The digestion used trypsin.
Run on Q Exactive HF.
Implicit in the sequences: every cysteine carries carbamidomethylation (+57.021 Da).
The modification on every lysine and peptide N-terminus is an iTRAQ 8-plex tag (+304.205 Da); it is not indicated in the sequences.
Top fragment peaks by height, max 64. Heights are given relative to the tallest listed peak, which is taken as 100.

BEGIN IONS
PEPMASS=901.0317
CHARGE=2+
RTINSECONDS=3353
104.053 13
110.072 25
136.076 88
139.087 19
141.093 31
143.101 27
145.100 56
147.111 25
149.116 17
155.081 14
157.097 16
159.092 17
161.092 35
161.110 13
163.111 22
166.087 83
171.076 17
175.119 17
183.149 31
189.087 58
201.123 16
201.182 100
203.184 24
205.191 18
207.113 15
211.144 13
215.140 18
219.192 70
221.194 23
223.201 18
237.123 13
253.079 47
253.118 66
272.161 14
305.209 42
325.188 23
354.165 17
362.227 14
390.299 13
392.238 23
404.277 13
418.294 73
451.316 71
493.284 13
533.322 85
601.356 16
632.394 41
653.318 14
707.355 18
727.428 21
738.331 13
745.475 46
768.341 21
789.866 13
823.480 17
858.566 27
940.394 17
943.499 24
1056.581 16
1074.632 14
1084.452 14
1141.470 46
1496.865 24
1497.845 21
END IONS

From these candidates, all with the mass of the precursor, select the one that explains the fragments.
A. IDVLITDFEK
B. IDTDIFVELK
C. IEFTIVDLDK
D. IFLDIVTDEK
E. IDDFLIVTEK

The answer is IDVLITDFEK, option A.

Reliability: 99%
Ion assignments: y1 at 451.316, y3 at 727.428, y5 at 943.499, y6 at 1056.581, b1 at 418.294, b2 at 533.322, b3 at 632.394, b4 at 745.475, b5 at 858.566, b7 at 1074.632, a1 at 390.299